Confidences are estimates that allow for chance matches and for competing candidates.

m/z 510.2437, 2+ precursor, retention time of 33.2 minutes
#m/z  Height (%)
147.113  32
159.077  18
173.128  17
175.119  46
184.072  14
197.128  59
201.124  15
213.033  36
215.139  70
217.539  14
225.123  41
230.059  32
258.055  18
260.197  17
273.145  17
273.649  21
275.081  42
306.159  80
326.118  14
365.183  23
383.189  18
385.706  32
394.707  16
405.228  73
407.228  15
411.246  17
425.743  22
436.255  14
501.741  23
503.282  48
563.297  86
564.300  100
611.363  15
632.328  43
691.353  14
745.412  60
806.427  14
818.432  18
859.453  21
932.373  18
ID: C(cam)NLEDQIK [confident]
Formula: C41H70N12O16S | Calculated mass: 1018.4753 Da | Matched intensity: 22% | Bond coverage: 6 of 7 | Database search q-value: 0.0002 | Organism: Bos taurus
Annotation:
147.113: y1
258.055: b2-17
260.197: y2
275.081: b2
503.282: y4
632.328: y5
745.412: y6
859.453: y7

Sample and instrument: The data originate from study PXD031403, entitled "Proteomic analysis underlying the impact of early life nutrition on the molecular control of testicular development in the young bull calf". Sample: Bos taurus. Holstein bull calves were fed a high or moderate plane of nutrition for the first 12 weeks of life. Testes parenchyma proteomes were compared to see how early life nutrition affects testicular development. Conditions of this sample: material: testes parenchyma. The enzyme used for digestion was trypsin. Note that the data were acquired on Q Exactive with HCD fragmentation.